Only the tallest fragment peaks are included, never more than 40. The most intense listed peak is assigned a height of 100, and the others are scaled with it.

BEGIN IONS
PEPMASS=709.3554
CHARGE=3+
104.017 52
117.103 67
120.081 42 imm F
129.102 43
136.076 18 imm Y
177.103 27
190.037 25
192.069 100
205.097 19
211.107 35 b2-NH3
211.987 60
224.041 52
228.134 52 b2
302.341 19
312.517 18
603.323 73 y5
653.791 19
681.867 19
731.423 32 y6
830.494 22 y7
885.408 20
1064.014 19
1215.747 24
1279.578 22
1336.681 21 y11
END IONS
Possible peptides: {"VQGFEAGTDDYIVKPFSPR": "highly likely"}
Chemical formula: C97H144N24O30 | Intensity explained: 33% | Protein match: Transcriptional regulatory protein ResD (resD, P35163) | Position in protein: 93-111 | Taxon: Bacillus subtilis | Precursor neutral mass: 2125.044 Da

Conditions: The sample was sourced from Bacillus subtilis subsp. subtilis str. 168. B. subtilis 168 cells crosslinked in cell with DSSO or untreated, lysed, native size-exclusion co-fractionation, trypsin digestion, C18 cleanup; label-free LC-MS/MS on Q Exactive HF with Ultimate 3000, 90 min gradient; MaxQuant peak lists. The sample: strain: 168. Proteolysis was carried out with trypsin.